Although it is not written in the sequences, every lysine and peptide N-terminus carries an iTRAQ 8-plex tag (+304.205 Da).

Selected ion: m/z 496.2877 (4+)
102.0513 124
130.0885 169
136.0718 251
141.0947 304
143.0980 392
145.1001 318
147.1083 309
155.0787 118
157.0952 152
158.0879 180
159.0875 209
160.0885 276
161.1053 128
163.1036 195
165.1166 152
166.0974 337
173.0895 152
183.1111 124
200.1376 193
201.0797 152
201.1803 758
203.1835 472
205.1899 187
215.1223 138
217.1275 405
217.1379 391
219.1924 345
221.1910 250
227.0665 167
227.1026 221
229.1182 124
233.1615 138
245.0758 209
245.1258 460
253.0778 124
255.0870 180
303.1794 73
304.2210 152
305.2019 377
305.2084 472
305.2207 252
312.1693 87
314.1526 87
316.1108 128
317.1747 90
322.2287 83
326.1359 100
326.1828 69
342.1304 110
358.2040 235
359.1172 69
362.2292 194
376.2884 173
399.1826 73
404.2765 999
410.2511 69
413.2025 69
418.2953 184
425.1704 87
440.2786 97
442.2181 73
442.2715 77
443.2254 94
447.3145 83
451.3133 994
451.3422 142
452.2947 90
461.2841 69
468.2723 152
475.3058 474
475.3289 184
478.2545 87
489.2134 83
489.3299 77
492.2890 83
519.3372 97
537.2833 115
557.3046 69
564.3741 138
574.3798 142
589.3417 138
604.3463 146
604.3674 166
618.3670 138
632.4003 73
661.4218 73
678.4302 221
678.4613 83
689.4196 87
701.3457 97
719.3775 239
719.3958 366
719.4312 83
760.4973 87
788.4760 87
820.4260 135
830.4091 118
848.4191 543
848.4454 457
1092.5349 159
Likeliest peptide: VAEDEPFLVNIK, 0.99
Elemental formula: C77[13C]14H148N20[15N]2O26 | Monoisotopic mass: 1981.1346 Da | Matched intensity: 26% | Cleavages seen: 9 of 11 | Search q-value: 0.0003 | Residues the ladder does not order: L8-V9, N10-I11
Peak assignments: 305.2084 is cleaved tag, 376.2884 is a1, 404.2765 is b1, 447.3145 is a2, 451.3133 is y1, 475.3058 is b2, 519.3372 is y6++, 604.3674 is b3, 661.4218 is y3-NH3, 678.4302 is y3, 719.3958 is b4, 760.4973 is y4-NH3, 820.4260 is a5, 830.4091 is b5-H2O, 848.4191 is b5, 1092.5349 is b7

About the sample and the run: The origin of the sample is Thermococcus eurythermalis. Sample conditions: strain: A501; material: cells; medium: Thermococcales rich medium; genome: CP008887-CP008888. The protease here was trypsin. Instrument for these spectra: TripleTOF 5600.